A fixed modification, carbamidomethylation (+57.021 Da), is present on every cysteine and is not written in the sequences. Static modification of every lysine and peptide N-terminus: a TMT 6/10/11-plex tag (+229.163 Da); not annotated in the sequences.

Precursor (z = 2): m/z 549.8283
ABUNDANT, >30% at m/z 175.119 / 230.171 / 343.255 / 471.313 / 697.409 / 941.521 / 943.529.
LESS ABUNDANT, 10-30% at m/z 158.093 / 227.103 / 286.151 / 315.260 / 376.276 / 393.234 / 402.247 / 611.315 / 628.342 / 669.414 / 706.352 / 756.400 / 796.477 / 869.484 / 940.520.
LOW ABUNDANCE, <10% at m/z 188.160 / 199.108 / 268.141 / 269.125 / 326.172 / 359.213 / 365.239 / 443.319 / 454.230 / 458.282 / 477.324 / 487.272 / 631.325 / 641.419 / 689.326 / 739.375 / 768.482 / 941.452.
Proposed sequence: LQPEVQR
Posterior probability: 99%
Mods: only the fixed ones | Mass error: +2.2 ppm | From protein: TBC1 domain family member 24 (Tbc1d24, Q3UUG6) | Position in protein: 435-441 | Species: Mus musculus | Neutral mass: 1097.642 Da
Assignments:
- 175.119: y1
- 402.247: y3
- 628.342: y5
- 756.400: y6
- 343.255: b1
- 471.313: b2
- 697.409: b4
- 796.477: b5
- 158.093: y1-NH3
- 286.151: y2-NH3
- 611.315: y5-NH3
- 739.375: y6-NH3
- 315.260: a1
- 443.319: a2
- 669.414: a4
- 768.482: a5
- 199.108: int. PE-CO
- 227.103: int. PE
- 326.172: int. PEV
- 454.230: int. QPEV
- 230.171: tag ion

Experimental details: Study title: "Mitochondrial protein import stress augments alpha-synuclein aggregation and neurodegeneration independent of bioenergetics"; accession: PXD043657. This one is from Mus musculus. Experimental condition: material: spinal cord, Triton X-100 insoluble fraction; extract: 0.5% Triton X-100 insoluble fraction. Digested with trypsin. Note that the instrument was Orbitrap Fusion Lumos.